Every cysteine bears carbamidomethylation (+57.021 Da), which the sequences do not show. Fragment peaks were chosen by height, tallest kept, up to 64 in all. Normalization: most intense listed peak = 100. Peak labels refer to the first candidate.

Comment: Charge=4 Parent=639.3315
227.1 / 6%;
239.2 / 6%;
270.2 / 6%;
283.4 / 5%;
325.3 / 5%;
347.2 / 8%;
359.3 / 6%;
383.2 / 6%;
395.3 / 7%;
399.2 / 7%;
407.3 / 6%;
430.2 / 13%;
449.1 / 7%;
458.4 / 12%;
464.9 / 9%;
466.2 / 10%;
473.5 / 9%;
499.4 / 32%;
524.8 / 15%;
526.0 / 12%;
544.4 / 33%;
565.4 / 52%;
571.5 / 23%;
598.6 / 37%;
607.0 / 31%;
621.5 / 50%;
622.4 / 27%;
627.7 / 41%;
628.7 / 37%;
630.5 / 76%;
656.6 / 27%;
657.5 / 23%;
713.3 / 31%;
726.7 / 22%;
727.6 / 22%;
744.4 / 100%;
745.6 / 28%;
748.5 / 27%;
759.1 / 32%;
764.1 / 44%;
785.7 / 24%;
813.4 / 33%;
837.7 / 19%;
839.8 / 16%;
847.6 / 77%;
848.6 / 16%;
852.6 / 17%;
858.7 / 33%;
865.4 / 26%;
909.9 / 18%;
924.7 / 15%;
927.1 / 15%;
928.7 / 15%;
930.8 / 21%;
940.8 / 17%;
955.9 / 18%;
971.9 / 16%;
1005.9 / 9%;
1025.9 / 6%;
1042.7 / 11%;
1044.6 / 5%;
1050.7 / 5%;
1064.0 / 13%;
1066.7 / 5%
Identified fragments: 283.4 y(2) +QK(+8), 430.2 y(3) +F, 544.4 y(4) +N, 744.4 y(6) +SL, 930.8 y(8) +SV, 928.7 b(8), 464.9 b(8)^2+, 607.0 b(11)^2+ +NLG, 656.6 b(12)^2+ +V, 713.3 b(13)^2+ +I, 1005.9 b(19)^2+, 847.6 b(16)-H2O^2+, 1042.7 b(9) or y(9)-NH3, 745.6 y(6) iso1
Candidate: FVEAQHSENLGVIAESVSLNFQK(+8) - 99%
Calculated mass: 2553.2955 Da
Error: +0.6 ppm
Bond coverage: 9 of 22

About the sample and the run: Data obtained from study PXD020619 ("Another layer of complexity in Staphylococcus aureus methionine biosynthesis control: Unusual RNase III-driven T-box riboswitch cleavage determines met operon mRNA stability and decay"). The origin of the sample is Staphylococcus aureus subsp. aureus str. Newman. The sample: strain: Newman; material: cells; medium: chemically defined medium without methionine; treatment: methionine addition after methionine deprivation; dose: 10 mM methionine. Enzyme used for proteolysis: trypsin. Low-resolution MS/MS; allow 0.5 m/z on fragment masses.